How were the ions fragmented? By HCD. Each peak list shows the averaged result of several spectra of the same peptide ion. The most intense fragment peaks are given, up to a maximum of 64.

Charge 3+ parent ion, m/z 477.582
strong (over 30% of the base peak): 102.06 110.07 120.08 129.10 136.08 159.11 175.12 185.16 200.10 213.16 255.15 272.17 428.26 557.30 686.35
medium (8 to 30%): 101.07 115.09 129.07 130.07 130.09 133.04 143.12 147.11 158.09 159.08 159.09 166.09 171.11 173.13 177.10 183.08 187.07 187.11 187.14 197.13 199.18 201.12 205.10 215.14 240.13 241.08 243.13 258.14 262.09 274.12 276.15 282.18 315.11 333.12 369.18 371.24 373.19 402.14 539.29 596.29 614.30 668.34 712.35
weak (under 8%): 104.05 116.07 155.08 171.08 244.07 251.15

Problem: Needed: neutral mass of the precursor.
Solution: Computed: 1429.724 Da. Method: (m/z − 1.00728) × 3.

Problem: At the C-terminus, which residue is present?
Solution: The residue is arginine (R).

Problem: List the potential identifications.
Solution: VLC[Carbamidomethyl]TASIEEGVPR
Estimated confidence: 99%

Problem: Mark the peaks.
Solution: 428.26 -> y4, 272.17 -> y2, 557.30 -> y5, 102.06 -> Imm-E, 686.35 -> y6, 175.12 -> y1, 185.16 -> a2, 255.15 -> y2-17, 213.16 -> b2, 668.34 -> y6-18, 133.04 -> Imm-C(cam), 539.29 -> y5-18, 315.11 -> int C[Carbamidomethyl]TA-18, 373.19 -> b3, 614.30 -> b6-18, 333.12 -> int C[Carbamidomethyl]TA, 371.24 -> y3, 158.09 -> y1-17

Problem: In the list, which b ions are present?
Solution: b2 and b3.

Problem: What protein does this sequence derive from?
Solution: Truncated inactive ribonuclease PH (rph, P0CG19), residues 37 to 49.

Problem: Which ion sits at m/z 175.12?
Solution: The peak at m/z 175.12 belongs to y1, i.e. the last residue (R), charge 1+.

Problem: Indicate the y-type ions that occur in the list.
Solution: y1, y2, y3, y4, y5 and y6.